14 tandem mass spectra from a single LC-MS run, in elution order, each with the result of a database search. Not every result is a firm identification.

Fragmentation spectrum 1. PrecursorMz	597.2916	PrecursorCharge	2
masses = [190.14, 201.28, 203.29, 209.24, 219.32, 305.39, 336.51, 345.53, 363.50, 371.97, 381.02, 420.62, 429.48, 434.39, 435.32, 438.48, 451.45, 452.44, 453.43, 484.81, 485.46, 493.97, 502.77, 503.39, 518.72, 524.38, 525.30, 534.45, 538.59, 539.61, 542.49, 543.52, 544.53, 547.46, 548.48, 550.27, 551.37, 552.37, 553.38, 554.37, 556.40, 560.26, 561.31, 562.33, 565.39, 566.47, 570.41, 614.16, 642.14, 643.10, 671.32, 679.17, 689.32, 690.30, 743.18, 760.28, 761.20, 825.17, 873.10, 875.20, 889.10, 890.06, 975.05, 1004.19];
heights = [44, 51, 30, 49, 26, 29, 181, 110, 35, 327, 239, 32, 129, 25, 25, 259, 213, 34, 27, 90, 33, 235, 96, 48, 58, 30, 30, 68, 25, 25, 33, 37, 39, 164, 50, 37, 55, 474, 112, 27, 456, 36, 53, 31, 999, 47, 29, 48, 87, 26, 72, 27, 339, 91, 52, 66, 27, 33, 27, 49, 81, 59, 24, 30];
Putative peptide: [Acetyl]-M[Oxidation]ETHGEK[iTRAQ8plex]
Match confidence: less likely
Other possibilities: none
Fragment matches:
190.14	b1
371.97	b6++
429.48	y5-H2O++
434.39	y1-NH3
438.48	y5++
451.45	y1
452.44	y1 M+1
493.97	y6-H2O++
502.77	y6++
614.16	b5
743.18	b6

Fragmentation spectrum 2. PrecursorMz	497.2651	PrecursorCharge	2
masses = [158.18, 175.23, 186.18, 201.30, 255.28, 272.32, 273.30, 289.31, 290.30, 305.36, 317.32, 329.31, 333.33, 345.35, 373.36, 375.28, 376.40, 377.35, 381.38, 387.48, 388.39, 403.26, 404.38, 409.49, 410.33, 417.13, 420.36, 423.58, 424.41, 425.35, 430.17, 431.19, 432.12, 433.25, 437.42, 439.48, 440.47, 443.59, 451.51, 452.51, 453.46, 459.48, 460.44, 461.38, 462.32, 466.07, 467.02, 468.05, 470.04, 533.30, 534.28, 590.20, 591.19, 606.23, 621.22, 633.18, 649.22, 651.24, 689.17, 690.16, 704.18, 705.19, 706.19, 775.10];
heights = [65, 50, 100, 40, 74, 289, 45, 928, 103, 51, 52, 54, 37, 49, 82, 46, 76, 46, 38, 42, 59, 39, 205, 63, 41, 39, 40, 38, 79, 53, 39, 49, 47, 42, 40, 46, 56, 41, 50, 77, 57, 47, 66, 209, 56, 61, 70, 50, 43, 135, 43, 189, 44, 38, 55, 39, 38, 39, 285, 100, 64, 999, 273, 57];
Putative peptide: [iTRAQ8plex]-VGEDGGR
Match confidence: less likely
Other possibilities: [iTRAQ8plex]-LDGDGGR [less likely]
Fragment matches (best match):
158.18	y1-NH3
175.23	y1
272.32	y3-NH3
289.31	y3
376.40	a1
404.38	b1 or y4
461.38	b2
462.32	b2 M+1
533.30	y5
534.28	y5 M+1
590.20	y6
591.19	y6 M+1
705.19	b4
706.19	b4 M+1

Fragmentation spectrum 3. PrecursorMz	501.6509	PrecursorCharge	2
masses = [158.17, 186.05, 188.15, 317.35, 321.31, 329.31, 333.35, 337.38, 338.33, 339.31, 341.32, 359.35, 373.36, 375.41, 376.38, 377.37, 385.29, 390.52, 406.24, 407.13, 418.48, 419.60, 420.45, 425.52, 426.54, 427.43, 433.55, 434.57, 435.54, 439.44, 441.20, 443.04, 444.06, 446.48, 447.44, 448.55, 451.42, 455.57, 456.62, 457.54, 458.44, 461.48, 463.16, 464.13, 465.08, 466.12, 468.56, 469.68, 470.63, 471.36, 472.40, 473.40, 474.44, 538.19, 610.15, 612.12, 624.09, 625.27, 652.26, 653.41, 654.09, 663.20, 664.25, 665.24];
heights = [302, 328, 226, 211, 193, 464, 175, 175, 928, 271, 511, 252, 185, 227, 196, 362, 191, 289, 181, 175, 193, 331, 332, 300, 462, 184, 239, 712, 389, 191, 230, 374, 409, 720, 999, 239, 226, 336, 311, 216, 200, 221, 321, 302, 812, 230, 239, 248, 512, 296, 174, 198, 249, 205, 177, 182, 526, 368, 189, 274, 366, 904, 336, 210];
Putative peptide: no reliable match

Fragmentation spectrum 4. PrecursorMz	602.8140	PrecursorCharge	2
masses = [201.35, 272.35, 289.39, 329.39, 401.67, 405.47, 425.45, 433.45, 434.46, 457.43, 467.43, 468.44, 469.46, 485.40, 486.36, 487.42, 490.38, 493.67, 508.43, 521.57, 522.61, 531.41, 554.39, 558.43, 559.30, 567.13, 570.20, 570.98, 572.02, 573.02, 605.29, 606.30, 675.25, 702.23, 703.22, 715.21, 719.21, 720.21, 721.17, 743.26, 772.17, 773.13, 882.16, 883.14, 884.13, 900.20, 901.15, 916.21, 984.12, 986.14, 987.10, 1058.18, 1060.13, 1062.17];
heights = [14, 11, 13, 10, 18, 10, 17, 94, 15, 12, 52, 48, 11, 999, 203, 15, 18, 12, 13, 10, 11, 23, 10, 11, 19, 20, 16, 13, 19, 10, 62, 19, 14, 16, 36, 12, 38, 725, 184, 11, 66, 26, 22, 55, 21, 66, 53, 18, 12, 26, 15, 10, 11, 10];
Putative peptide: [iTRAQ8plex]-QGDDPVGGR
Match confidence: almost certain
Other possibilities: none
Mods: an iTRAQ 8-plex tag on the N-terminus
Calculated monoisotopic mass: 1203.6151 Da
Fragment matches:
433.45	b1
434.46	b1 M+1
485.40	y5
486.36	y5 M+1
605.29	b3
606.30	b3 M+1
703.22	b4-NH3
720.21	b4
721.17	b4 M+1
772.17	y8
773.13	y8 M+1

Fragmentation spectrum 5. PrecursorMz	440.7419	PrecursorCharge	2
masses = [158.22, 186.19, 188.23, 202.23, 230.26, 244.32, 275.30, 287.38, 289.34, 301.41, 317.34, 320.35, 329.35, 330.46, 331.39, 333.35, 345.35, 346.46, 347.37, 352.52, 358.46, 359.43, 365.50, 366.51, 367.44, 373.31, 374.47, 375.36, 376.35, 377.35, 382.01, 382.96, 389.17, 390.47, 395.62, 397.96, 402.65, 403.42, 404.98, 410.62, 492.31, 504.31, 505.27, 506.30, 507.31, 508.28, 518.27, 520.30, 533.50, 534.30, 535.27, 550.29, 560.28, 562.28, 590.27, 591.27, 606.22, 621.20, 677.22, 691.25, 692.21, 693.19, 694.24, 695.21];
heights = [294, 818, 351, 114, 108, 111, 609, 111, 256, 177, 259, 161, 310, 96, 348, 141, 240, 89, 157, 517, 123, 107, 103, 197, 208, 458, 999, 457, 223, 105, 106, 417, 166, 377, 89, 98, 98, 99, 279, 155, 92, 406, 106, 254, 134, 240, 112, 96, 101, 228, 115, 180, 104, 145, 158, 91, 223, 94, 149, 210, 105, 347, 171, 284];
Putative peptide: none found

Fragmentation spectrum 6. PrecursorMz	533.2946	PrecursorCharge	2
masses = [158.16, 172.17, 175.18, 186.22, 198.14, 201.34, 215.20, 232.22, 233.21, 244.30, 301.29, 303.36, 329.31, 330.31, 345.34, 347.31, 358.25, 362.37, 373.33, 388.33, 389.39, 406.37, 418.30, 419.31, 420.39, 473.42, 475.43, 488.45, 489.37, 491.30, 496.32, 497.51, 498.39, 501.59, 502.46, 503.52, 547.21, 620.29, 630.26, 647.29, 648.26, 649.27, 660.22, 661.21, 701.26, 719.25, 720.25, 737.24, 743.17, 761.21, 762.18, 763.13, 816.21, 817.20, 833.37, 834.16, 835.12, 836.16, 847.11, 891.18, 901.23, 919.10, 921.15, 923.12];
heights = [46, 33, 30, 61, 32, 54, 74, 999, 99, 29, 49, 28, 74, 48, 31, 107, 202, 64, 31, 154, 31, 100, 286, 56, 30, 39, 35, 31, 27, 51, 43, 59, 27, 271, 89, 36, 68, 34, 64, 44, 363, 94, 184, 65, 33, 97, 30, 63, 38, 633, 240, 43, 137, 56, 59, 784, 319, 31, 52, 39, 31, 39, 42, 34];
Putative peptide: unidentified

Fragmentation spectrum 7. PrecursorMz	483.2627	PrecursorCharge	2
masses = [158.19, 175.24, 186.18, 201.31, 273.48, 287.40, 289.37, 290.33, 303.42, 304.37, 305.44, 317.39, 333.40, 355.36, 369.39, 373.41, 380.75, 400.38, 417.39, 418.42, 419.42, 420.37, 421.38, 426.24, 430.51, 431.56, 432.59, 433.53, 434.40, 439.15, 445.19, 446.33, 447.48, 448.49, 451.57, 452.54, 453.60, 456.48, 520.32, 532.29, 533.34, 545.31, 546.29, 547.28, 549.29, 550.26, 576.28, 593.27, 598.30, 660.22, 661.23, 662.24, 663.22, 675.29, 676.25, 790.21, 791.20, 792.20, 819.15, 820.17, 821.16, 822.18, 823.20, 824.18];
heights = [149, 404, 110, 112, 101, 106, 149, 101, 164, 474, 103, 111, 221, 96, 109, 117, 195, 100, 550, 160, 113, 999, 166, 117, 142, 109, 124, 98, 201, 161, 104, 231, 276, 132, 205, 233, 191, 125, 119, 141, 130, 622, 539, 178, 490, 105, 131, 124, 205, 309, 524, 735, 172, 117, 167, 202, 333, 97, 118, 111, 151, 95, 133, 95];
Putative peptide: no reliable match

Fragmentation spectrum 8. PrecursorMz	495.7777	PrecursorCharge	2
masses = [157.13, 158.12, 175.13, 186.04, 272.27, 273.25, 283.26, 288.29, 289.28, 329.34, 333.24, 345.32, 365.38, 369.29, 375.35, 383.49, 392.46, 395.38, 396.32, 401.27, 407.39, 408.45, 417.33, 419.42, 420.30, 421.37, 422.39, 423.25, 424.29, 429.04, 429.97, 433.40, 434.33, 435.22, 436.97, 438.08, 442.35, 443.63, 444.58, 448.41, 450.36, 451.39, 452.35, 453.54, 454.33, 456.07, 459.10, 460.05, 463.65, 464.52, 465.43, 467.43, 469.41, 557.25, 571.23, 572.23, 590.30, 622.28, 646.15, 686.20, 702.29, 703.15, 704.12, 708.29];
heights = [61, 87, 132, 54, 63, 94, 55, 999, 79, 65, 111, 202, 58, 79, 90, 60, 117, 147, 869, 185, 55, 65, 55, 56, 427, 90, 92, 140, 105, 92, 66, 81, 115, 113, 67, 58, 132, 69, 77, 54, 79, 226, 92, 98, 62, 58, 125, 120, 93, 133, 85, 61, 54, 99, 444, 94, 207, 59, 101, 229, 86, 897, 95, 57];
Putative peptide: unassigned

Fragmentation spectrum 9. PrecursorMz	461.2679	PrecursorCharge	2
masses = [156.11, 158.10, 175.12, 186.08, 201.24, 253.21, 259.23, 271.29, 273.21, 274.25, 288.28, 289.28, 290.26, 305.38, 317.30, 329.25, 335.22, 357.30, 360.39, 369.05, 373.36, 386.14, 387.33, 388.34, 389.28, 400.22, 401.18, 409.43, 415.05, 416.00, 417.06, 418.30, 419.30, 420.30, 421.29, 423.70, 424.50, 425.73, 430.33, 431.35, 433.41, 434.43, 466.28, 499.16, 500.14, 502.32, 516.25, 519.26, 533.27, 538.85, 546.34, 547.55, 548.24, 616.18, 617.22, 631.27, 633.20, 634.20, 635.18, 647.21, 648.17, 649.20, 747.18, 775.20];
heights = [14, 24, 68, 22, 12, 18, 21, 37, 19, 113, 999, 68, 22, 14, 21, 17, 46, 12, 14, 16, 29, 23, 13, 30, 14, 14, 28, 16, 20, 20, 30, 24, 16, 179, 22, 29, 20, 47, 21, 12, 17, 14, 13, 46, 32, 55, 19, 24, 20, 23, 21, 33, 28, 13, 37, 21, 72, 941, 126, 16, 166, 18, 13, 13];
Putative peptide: unidentified

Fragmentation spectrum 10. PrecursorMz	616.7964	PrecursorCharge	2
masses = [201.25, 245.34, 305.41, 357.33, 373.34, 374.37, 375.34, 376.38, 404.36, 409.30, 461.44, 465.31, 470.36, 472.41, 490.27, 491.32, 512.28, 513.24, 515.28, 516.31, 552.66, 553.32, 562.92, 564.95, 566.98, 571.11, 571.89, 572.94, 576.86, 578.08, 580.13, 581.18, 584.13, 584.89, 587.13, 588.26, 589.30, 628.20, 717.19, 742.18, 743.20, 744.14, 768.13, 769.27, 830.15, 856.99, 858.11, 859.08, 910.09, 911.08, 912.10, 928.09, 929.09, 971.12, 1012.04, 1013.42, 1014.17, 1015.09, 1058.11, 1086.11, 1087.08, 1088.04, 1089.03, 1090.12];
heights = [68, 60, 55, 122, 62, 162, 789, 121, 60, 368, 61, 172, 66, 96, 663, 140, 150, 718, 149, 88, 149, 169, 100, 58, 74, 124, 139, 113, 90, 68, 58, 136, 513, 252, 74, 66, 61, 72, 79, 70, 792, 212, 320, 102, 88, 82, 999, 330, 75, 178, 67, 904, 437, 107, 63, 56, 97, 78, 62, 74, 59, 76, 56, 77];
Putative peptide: [iTRAQ8plex]-C[Carbamidomethyl]YDDLSR
Match confidence: almost certain
Other possibilities: none
Mods: an iTRAQ 8-plex tag on the N-terminus and carbamidomethylation on C1
Calculated monoisotopic mass: 1231.5810 Da
Fragment matches:
375.34	y3
376.38	y3 M+1
465.31	b1
490.27	y4
491.32	y4 M+1
587.13	y5-H2O
628.20	b2
743.20	b3
744.14	b3 M+1
768.13	y6
769.27	y6 M+1
858.11	b4
859.08	b4 M+1

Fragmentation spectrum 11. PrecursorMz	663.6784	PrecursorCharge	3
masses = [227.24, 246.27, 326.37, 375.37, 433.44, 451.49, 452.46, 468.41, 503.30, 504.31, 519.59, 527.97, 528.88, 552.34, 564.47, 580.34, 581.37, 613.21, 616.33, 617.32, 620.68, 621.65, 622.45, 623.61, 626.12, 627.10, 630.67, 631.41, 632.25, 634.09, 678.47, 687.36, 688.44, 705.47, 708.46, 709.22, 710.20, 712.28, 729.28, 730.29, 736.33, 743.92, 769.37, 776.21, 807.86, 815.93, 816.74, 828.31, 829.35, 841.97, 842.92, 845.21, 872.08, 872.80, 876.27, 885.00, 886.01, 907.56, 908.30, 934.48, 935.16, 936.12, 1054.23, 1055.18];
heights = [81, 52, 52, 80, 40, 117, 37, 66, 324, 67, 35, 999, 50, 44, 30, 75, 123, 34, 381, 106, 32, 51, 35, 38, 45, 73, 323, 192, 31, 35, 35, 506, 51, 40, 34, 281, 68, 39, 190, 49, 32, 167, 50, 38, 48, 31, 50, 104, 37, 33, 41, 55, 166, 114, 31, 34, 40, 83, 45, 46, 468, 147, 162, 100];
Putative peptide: [iTRAQ8plex]-GAM[Oxidation]EPEPEVLLQEAR
Match confidence: almost certain
Other possibilities: none
Mods: an iTRAQ 8-plex tag on the N-terminus and oxidation on M3
Calculated monoisotopic mass: 1988.0191 Da
Fragment matches:
503.30	y4
504.31	y4 M+1
527.97	y9++
580.34	b3
581.37	b8++
616.33	y5
617.32	y5 M+1
630.67	b9++
687.36	b10++
705.47	y12++
709.22	b4
710.20	b4 M+1
712.28	y6-NH3
729.28	y6
730.29	y6 M+1
743.92	b11++
807.86	b12++
828.31	y7
829.35	y7 M+1
872.08	b13++
935.16	b6
936.12	b6 M+1
1054.23	y9
1055.18	y9 M+1

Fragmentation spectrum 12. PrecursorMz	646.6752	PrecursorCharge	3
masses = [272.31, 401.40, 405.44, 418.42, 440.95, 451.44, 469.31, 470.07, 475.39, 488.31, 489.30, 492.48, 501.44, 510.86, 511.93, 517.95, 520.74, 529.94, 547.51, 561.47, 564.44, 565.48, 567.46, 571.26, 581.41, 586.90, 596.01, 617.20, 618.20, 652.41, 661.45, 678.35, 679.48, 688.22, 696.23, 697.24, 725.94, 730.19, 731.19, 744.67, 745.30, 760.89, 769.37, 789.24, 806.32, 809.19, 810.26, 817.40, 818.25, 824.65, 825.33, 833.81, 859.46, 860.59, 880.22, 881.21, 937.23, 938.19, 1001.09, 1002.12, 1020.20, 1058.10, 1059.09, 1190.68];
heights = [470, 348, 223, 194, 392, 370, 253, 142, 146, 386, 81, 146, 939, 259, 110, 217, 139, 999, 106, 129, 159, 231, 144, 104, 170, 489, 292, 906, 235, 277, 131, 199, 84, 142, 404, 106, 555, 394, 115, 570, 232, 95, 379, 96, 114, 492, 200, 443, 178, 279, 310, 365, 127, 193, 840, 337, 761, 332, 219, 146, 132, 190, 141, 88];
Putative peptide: [iTRAQ8plex]-LYDLAGPSSLESEPR
Match confidence: almost certain
Other possibilities: none
Mods: an iTRAQ 8-plex tag on the N-terminus
Calculated monoisotopic mass: 1937.0049 Da
Fragment matches:
272.31	y2
401.40	y3
488.31	y4
489.30	y4 M+1
501.44	y9++
517.95	b7++
529.94	y10++
561.47	b8++
565.48	y11++
581.41	b2
617.20	y5
618.20	y5 M+1
652.41	b10-H2O++
661.45	b10++
678.35	b3-H2O
696.23	b3
697.24	b3 M+1
725.94	b11++
730.19	y6
731.19	y6 M+1
760.89	y14++
769.37	b12++
809.19	b4
810.26	b4 M+1
817.40	y7
818.25	y7 M+1
833.81	b13++
880.22	b5
881.21	b5 M+1
937.23	b6
938.19	b6 M+1

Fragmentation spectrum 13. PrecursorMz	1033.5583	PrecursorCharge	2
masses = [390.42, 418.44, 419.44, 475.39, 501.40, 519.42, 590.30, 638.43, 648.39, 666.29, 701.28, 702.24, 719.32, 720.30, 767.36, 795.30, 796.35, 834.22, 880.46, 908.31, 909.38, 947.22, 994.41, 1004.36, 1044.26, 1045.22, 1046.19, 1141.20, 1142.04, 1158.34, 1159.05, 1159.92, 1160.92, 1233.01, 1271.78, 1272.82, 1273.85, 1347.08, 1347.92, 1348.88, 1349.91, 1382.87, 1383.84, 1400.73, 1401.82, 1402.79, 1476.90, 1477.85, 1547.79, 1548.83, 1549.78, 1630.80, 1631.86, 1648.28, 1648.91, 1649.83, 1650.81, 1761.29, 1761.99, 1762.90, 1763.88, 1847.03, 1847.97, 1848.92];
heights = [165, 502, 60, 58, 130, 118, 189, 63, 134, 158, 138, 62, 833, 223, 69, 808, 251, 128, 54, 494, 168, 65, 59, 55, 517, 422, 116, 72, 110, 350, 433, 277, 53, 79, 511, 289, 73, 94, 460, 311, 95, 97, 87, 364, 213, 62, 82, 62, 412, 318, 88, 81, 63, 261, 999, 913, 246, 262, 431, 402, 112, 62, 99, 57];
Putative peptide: [iTRAQ8plex]-ITFEINPLDETVSQR
Match confidence: almost certain
Other possibilities: none
Mods: an iTRAQ 8-plex tag on the N-terminus
Calculated monoisotopic mass: 2065.0998 Da
Fragment matches:
390.42	a1 or y3
418.44	b1
419.44	b1 M+1
501.40	b2-H2O
519.42	b2
590.30	y5
638.43	a3
648.39	b3-H2O
666.29	b3
701.28	y12++ or y6-H2O
719.32	y6
720.30	y6 M+1
767.36	a4
795.30	b4
796.35	b4 M+1
834.22	y7
880.46	a5
908.31	b5
909.38	b5 M+1
1004.36	b6-H2O
1044.26	y9
1045.22	y9 M+1
1158.34	y10
1271.78	y11
1272.82	y11 M+1
1347.92	b9
1348.88	b9 M+1
1400.73	y12
1401.82	y12 M+1
1476.90	b10
1477.85	b10 M+1
1547.79	y13
1548.83	y13 M+1
1630.80	y14-H2O
1648.91	y14
1649.83	y14 M+1

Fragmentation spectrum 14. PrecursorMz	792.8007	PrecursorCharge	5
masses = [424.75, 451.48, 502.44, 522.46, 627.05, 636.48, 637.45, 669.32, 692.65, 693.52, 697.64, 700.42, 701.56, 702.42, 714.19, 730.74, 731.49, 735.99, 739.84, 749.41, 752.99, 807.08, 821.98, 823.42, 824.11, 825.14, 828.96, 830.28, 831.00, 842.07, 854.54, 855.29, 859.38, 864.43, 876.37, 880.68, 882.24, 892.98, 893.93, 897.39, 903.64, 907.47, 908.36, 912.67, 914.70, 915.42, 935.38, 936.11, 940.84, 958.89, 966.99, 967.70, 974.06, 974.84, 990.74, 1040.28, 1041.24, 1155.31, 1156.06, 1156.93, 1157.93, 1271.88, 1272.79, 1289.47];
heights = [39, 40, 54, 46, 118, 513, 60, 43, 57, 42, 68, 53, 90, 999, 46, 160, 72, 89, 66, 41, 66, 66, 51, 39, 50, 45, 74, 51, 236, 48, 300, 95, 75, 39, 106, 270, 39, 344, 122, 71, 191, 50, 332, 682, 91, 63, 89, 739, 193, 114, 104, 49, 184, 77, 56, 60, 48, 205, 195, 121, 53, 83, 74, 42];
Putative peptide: [Acetyl]-SAIQNLHSFDPFADASK[iTRAQ8plex]GDDLLPAGTEDYIHIR
Match confidence: highly likely
Other possibilities: none
Mods: acetylation on the N-terminus and an iTRAQ 8-plex tag on K17
Calculated monoisotopic mass: 3958.9644 Da
Protein match: RCG33041, isoform CRA_a (Eif1, A6HJ23)
Fragment matches:
627.05	b11++
636.48	y11++
669.32	b6
700.42	b12++
701.56	y5
735.99	b13++
749.41	y13++
828.96	b15++
831.00	y20+++
854.54	y21+++
876.37	b8-NH3
892.98	y16++
903.64	y22+++
936.11	y23+++
1155.31	b10

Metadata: The biological material was derived from Rattus rattus. Recorded for this sample: material: INS-1E insulinoma cells; strain: INS-1E. Peptides were generated by digestion with trypsin. Precursors were fragmented using CID; instrument: LTQ Orbitrap Velos. Low-resolution MS/MS; allow 0.5 m/z on fragment masses.